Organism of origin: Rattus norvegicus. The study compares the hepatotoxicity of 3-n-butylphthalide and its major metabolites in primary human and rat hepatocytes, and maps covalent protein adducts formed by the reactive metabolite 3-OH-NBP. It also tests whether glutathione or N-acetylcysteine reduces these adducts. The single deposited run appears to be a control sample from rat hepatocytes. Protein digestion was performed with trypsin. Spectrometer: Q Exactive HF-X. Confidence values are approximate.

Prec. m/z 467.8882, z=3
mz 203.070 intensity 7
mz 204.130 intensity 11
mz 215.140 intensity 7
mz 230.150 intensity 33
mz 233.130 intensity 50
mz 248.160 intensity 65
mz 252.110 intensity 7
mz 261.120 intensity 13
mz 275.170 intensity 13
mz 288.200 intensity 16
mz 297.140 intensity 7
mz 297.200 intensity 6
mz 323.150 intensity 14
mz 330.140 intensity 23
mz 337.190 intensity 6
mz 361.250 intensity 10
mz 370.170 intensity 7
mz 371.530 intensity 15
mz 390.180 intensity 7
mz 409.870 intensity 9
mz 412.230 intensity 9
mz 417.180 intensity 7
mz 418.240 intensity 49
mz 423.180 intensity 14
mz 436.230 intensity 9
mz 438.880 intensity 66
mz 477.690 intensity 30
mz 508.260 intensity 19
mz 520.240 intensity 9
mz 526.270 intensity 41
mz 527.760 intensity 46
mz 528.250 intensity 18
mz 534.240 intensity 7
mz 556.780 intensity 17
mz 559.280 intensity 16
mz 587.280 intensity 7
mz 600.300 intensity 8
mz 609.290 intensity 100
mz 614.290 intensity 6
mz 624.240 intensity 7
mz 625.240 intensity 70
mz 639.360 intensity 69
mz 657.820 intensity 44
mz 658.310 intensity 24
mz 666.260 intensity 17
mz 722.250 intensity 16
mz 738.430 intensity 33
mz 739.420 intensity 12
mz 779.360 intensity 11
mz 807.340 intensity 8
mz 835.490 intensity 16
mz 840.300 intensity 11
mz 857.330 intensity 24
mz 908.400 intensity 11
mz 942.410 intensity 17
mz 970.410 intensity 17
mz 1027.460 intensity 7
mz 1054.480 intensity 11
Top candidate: unknown